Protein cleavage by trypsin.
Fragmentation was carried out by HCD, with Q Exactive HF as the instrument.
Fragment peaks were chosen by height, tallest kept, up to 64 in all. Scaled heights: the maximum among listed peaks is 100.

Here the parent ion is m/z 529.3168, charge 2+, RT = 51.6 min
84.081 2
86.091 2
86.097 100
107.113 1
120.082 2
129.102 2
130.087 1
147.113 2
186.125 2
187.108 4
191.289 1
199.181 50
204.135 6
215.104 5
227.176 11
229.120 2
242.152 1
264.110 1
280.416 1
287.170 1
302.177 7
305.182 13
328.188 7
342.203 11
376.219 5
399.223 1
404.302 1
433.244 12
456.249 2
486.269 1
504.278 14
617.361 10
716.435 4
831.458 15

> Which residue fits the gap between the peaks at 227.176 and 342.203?
The spacing comes out at 115.027. That corresponds to aspartate (D), residue mass 115.027.

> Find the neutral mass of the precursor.
M = (m/z − 1.00728) × 2 = 1056.619 Da.

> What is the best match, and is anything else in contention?
LIDVLAGATGK
Assignment confidence: 99%

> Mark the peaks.
84.081 = immonium K-NH3 | 86.097 = immonium L/I | 129.102 = y1-H2O | 130.087 = y1-NH3 | 147.113 = y1 | 186.125 = y2-H2O | 187.108 = y2-NH3 | 199.181 = a2 | 204.135 = y2 | 215.104 = int DV | 227.176 = b2 | 229.120 = int ID | 242.152 = int LAG | 287.170 = y3-H2O | 305.182 = y3 | 328.188 = int IDV | 342.203 = b3 | 376.219 = y4 | 399.223 = int DVLA | 433.244 = y5 | 486.269 = y6-H2O | 504.278 = y6 | 617.361 = y7 | 716.435 = y8 | 831.458 = y9

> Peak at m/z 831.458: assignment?
The signal at m/z 831.458 is annotated y9: the last 9 residues (DVLAGATGK), charge 1+.

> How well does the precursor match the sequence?
Since the calculated m/z is 529.3162, the error works out to +1.1 ppm.